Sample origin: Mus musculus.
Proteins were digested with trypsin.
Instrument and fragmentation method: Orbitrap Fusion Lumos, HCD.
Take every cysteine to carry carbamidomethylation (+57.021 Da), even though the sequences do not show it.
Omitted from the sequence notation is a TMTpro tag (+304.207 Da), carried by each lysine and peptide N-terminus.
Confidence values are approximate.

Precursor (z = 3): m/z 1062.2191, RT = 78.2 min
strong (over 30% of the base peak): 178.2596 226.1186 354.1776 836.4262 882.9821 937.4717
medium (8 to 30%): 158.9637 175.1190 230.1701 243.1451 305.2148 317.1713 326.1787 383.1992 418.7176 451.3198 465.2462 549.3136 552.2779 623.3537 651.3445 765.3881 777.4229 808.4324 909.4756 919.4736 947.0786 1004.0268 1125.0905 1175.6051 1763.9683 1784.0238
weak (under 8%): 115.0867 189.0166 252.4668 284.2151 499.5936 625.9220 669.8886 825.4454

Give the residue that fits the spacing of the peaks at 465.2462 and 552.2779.
The difference is 87.0317, which corresponds to serine (S), residue mass 87.0320.

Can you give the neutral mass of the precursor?
In daltons, 3183.635, from (m/z − 1.00728) × 3.

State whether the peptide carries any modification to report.
Modifications to report: none.

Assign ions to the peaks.
175.1190  y1 +R
549.3136  y4 +NFL
777.4229  y6 +VE
669.8886  y8++ +KE
1763.9683  y12
465.2462  b1 +C
552.2779  b2 +S
651.3445  b3 +V
765.3881  b4 +N
836.4262  b5 +A
937.4717  b6 +T
825.4454  y11-NH3++
623.3537  a3
808.4324  a5
909.4756  a6
226.1186  int(PQ)
354.1776  int(PQQ)
305.2148  tag ion

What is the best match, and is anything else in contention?
CSVNATPQQMPQAEKEVENFLR, confident

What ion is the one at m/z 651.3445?
Peak at m/z 651.3445, assigned b3: the first 3 residues (CSV), charge 1+.